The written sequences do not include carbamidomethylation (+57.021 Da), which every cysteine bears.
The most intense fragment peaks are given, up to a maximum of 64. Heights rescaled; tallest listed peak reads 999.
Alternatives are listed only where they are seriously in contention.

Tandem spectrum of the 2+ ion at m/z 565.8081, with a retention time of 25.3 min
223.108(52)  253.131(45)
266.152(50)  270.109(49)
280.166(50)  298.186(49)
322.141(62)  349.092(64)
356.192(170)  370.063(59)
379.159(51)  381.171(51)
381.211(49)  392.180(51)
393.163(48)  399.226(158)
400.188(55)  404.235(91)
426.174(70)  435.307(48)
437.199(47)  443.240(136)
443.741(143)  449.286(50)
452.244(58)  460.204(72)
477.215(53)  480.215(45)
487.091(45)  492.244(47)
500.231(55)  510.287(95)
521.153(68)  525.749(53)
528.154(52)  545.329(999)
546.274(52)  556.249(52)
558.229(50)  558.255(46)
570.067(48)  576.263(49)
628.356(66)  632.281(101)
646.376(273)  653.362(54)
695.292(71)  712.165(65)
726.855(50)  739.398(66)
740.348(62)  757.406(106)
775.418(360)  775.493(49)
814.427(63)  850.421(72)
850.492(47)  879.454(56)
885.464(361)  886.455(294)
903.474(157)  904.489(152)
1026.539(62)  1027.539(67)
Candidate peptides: {"NIQETPSLTK": "90%"}
Bond coverage: 4 of 9
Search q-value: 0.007
From protein: Uncharacterized protein (GSONMT00051942001, A0A060ZAQ8)
Location: 321-330
Peak annotations: b3 at 356.192, internal TPSL at 399.226, y8-H2O++ at 443.240, y8-H2O++ iso1 at 443.741, y8++ at 452.244, y5 at 545.329, y6 at 646.376, y7-H2O at 757.406, y7 at 775.418, y8-H2O at 885.464, y8-NH3 at 886.455, y8 at 903.474

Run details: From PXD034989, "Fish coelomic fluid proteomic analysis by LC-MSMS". enzyme=trypsin. Run on timsTOF Pro.